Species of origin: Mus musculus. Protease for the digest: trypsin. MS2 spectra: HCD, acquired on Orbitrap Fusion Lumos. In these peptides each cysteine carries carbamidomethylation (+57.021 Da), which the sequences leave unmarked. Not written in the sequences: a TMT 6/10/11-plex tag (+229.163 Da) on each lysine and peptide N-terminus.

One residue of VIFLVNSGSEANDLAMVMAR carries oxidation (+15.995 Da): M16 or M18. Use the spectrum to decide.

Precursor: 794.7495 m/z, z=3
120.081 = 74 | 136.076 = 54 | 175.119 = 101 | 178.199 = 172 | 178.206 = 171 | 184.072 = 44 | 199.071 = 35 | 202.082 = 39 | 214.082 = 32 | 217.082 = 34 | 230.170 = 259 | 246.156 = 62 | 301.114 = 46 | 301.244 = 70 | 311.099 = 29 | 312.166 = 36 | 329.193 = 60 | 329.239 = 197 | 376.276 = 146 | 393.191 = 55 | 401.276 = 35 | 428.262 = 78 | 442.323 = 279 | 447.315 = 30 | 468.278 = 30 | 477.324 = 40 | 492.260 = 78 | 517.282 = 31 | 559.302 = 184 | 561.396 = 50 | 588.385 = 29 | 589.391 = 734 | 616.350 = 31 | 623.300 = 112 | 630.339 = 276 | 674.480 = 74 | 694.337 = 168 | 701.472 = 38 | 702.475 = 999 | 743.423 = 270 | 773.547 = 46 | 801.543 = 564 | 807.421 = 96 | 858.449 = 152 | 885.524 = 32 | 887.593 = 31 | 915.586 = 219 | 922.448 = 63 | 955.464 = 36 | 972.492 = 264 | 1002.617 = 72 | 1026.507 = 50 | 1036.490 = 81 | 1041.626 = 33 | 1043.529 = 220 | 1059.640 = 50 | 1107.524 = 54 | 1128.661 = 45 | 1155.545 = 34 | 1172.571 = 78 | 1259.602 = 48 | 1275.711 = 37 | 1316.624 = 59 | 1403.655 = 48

The modification is assigned to M18: VIFLVNSGSEANDLAMVM[+15.9949]AR. When tested against y3 at 393.191 and y4 at 492.260, the placement at M18 holds and the placement at M16 does not.

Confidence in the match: 0.99
Marked peaks:
120.08  F immonium
175.12  y1
184.07  int(NS-H2O)
199.07  int(SE-H2O)
202.08  int(NS)
217.08  int(SE)
230.17  tag ion
246.16  y2
301.11  int(AND)
301.24  a1
329.19  y3-CH4SO
329.24  b1
393.19  y3
428.26  y4-CH4SO
442.32  b2
492.26  y4
559.30  y5-CH4SO
561.40  a3
589.39  b3
623.30  y5
630.34  y6-CH4SO
674.48  a4
694.34  y6
702.48  b4
743.42  y7-CH4SO
773.55  a5
801.54  b5
807.42  y7
858.45  y8-CH4SO
887.59  a6
915.59  b6
922.45  y8
972.49  y9-CH4SO
1002.62  b7
1036.49  y9
1041.63  b8-H2O
1043.53  y10-CH4SO
1059.64  b8
1107.52  y10
1128.66  b9-H2O
1172.57  y11-CH4SO
1259.60  y12-CH4SO
1275.71  b10
1316.62  y13-CH4SO
1403.66  y14-CH4SO